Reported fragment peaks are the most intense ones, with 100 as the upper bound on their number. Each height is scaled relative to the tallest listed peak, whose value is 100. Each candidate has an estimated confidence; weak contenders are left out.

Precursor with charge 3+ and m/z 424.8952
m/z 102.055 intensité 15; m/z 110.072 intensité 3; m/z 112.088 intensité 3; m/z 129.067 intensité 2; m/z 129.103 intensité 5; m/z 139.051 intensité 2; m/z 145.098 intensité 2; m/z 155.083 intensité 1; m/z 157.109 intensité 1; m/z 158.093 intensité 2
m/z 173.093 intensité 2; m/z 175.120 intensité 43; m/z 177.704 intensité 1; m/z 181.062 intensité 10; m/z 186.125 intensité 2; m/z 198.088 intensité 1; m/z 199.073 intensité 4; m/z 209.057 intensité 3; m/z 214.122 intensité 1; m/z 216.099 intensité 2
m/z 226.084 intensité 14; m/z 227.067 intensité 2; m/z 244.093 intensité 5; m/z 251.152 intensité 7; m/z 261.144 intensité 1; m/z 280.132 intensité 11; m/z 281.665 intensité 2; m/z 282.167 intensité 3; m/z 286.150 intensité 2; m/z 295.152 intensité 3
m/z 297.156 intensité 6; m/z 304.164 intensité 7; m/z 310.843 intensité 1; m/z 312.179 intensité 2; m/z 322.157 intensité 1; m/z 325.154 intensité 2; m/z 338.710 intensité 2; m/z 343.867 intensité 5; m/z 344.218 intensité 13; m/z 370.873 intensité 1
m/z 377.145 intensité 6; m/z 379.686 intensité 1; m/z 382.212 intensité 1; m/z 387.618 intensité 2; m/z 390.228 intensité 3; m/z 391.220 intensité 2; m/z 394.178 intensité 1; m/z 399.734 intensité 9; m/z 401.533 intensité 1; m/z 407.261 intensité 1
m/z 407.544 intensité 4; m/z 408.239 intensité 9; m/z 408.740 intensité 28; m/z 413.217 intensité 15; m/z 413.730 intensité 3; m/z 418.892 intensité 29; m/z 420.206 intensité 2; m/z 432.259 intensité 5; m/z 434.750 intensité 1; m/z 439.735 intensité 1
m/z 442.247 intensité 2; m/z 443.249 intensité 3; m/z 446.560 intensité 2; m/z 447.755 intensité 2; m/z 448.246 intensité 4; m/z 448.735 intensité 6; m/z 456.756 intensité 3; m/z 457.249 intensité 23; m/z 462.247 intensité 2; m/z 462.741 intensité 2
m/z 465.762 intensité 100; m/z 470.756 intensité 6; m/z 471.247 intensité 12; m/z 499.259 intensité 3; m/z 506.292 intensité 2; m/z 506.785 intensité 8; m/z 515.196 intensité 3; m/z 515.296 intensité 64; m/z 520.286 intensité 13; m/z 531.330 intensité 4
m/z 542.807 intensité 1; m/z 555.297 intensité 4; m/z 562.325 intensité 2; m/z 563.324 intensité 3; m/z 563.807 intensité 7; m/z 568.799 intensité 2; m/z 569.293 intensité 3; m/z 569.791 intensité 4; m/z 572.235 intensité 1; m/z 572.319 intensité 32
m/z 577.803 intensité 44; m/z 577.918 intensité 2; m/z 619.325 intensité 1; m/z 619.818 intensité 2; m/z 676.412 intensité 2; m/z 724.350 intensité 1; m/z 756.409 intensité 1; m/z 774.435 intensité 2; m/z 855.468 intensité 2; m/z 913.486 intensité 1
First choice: ENVNERVKER (very high)
Modifications: none | Molecular formula: C51H89N19O19 | Explained intensity: 62% | Cleavages seen: 9 of 9 | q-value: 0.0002 | Stretches of unproven order: none
Annotation:
175.120 y1
304.164 y2
432.259 y3
531.330 y4
344.218 y5²⁺
408.740 y6²⁺
465.762 y7²⁺
310.843 y7³⁺
515.296 y8²⁺
343.867 y8³⁺
572.319 y9²⁺
244.093 b2
157.109 y1-H2O
158.093 y1-NH3
286.150 y2-H2O
399.734 y6-H2O²⁺
913.486 y7-NH3
456.756 y7-H2O²⁺
457.249 y7-NH3²⁺
506.292 y8-H2O²⁺
506.785 y8-NH3²⁺
563.807 y9-NH3²⁺
226.084 b2-H2O
227.067 b2-NH3
325.154 b3-H2O
102.055 a1
216.099 a2
418.892 p-H2O³⁺
186.125 internal NV-CO
214.122 internal NV
112.088 immonium R-NH3

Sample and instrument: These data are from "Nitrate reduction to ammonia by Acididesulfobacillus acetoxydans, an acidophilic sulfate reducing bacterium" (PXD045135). The biological material was derived from Acididesulfobacillus acetoxydans. Conditions of this sample: strain: DSM 29876; material: cells; medium: anoxic basal medium with glycerol and yeast extract; time: mid-exponential phase; treatment: sulfate as electron acceptor (20 mM sulfate). The digesting enzyme was trypsin. The instrument was Orbitrap Exploris 480, and the fragmentation method was HCD.